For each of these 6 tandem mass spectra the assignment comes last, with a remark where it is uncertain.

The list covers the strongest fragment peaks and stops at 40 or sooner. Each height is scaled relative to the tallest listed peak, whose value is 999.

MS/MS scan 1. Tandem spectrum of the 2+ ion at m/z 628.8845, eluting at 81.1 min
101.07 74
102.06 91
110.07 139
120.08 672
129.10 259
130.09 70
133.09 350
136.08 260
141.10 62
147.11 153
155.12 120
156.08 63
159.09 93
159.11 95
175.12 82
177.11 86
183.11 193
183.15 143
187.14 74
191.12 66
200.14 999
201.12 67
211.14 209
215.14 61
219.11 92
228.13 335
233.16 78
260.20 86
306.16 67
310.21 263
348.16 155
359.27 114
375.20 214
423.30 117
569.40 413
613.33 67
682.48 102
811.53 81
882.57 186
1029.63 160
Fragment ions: 147.11 y1 +K | 260.20 y2 +I | 359.27 y3 +V | 569.40 y5 +PI | 682.48 y6 +I | 811.53 y7 +E | 882.57 y8 +A | 1029.63 y9 +F | 228.13 b2 +NL | 375.20 b3 +F | 129.10 y1-H2O | 130.09 y1-NH3 | 200.14 a2 | 183.15 int. IP-CO | 191.12 int. FA-CO | 211.14 int. IP | 219.11 int. FA | 310.21 int. PIV | 348.16 int. FAE | 423.30 int. IPIV | 102.06 imm. E | 120.08 imm. F
Peptide: NLFAEIPIVIK
Assignment confidence: 0.99
Close rivals: n/a

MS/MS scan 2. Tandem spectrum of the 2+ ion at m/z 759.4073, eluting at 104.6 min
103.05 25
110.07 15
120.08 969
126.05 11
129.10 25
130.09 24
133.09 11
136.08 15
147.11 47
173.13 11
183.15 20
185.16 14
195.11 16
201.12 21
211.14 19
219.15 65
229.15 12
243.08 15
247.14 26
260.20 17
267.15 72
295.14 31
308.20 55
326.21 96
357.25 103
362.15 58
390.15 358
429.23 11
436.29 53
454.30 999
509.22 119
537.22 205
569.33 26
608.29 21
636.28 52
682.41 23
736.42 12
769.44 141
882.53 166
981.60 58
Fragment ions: 147.11 y1 +K | 260.20 y2 +I | 357.25 y3 +P | 454.30 y4 +P | 569.33 y5 +D | 682.41 y6 +L | 769.44 y7 +S | 882.53 y8 +L | 981.60 y9 +V | 243.08 b2 +Q[Ammonia-loss]M | 390.15 b3 +F | 537.22 b4 +F | 636.28 b5 +V | 129.10 y1-H2O | 130.09 y1-NH3 | 436.29 y4-H2O | 362.15 a3 | 509.22 a4 | 608.29 a5 | 173.13 int. LS-CO | 183.15 int. PI-CO | 195.11 int. PP | 201.12 int. LS | 211.14 int. PI | 219.15 int. FV-CO | 247.14 int. FV | 267.15 int. FF-CO | 295.14 int. FF | 308.20 int. PPI | 429.23 int. LSLD | 120.08 imm. F
Peptide: Q[Ammonia-loss]MFFVLSLDPPIK
Assignment confidence: 0.75
Close rivals: n/a

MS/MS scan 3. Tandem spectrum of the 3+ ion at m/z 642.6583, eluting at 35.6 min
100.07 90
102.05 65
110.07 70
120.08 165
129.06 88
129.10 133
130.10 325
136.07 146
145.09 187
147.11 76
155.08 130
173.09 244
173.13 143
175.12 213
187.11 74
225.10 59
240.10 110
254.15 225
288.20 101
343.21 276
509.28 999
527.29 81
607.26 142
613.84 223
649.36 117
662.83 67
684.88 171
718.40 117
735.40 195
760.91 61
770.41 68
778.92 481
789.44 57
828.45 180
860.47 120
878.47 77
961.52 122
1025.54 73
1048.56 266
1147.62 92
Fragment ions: 175.12 y1 +R | 343.21 y3 +PA | 607.26 y5 +PS[Phospho] | 662.83 y11^2 | 173.09 b2 +AT | 509.28 y5-H3PO4 | 613.84 y11-H3PO4^2 | 649.36 y12-H3PO4^2 | 684.88 y13-H3PO4^2 | 735.40 y14-H3PO4^2 | 778.92 y15-H3PO4^2 | 828.45 y16-H3PO4^2 | 155.08 b2-H2O | 254.15 b3-H2O | 145.09 a2 | 187.11 int. VS | 718.40 int. PHIVRD | 110.07 imm. H
Peptide: ATVSTAAPHIVRDPS[Phospho]PAR
Assignment confidence: 0.98
Close rivals: n/a

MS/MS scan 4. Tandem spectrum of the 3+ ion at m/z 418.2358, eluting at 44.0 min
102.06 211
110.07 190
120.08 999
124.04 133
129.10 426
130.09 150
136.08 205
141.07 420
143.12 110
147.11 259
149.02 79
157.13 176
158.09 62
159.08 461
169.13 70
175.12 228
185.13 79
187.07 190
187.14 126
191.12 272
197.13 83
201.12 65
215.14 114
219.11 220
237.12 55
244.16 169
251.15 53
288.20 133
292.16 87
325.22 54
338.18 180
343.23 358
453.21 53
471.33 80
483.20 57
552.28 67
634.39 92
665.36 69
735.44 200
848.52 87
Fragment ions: 147.11 y1 +K | 343.23 y3 +PV | 471.33 y4 +K | 634.39 y5 +Y | 735.44 y6 +T | 848.52 y7 +L | 187.07 b2 +GE | 129.10 y1-H2O | 130.09 y1-NH3 | 325.22 y3-H2O | 159.08 a2 | 157.13 int. AL-CO | 169.13 int. PV-CO | 185.13 int. AL | 187.14 int. LT-CO | 191.12 int. FA-CO | 197.13 int. PV | 215.14 int. LT | 219.11 int. FA | 292.16 int. YK | 102.06 imm. E | 120.08 imm. F | 136.08 imm. Y
Peptide: GEFALTYKPVK
Assignment confidence: 0.99
Close rivals: n/a

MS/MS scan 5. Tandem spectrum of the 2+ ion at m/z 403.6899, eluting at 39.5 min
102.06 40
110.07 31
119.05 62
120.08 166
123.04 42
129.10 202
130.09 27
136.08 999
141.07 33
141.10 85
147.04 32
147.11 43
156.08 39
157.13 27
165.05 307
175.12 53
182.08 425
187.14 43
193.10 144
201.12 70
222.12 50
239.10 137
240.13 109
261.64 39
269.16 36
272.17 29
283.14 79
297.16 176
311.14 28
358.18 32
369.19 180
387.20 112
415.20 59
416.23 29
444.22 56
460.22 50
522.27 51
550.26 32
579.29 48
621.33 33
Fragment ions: none
Peptide: unidentified

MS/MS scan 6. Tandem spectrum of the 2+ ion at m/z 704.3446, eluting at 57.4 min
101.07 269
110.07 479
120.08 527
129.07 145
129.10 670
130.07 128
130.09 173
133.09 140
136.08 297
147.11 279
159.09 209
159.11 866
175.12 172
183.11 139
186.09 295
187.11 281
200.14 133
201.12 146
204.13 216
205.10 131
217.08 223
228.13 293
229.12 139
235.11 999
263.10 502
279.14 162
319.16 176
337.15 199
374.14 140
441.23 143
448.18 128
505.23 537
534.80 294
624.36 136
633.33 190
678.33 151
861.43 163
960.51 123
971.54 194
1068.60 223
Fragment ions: 279.14 y2 +M[Oxidation]I | 505.23 y4 +PE | 633.33 y5 +K | 861.43 y7 +EV | 960.51 y8 +V | 263.10 b2 +DF | 448.18 b4 +GQ | 441.23 y4-CH4SO | 235.11 a2 | 374.14 int. PEM[Oxidation] | 101.07 imm. Q | 120.08 imm. F
Peptide: DFGQVEVKPEM[Oxidation]I
Assignment confidence: 0.99
Close rivals: n/a

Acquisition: The sample was sourced from Drosophila melanogaster. For digestion, trypsin was used. Acquired on Q Exactive with HCD.